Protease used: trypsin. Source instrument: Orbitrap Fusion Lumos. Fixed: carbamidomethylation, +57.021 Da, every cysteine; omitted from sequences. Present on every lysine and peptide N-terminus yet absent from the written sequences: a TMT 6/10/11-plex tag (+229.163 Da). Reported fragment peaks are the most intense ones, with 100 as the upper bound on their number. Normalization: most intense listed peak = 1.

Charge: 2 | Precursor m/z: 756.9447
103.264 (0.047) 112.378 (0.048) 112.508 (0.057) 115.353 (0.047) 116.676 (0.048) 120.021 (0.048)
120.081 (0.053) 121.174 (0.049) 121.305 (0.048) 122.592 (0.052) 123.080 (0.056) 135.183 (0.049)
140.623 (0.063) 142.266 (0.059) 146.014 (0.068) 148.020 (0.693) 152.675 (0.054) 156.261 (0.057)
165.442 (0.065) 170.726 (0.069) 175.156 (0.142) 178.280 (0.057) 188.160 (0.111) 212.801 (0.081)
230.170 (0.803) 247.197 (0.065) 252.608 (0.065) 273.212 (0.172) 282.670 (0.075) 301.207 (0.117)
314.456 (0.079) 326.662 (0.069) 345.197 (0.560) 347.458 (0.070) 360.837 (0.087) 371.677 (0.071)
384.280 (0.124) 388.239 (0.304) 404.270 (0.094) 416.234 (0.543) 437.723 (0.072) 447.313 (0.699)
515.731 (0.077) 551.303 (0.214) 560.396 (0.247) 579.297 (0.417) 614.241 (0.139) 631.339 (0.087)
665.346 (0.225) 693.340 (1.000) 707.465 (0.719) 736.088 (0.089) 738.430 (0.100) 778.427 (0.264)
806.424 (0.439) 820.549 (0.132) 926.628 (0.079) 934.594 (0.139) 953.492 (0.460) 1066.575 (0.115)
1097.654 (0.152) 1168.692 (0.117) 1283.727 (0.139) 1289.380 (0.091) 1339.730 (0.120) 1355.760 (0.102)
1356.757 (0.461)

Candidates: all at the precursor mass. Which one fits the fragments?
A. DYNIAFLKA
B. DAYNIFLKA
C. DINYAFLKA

The peptide is DAYNIFLKA (B).

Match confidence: 99%
Labelled peaks: imm(F) = 120.081 | tag ion = 230.170 | b(1) = 345.197 | a(2) = 388.239 | b(2) = 416.234 | y(2) = 447.313 | a(3) = 551.303 | y(3) = 560.396 | b(3) = 579.297 | a(4) = 665.346 | b(4) = 693.340 | y(4) = 707.465 | a(5) = 778.427 | b(5) = 806.424 | y(5) = 820.549 | y(6) = 934.594 | b(6) = 953.492 | b(7) = 1066.575 | y(7) = 1097.654 | y(8) = 1168.692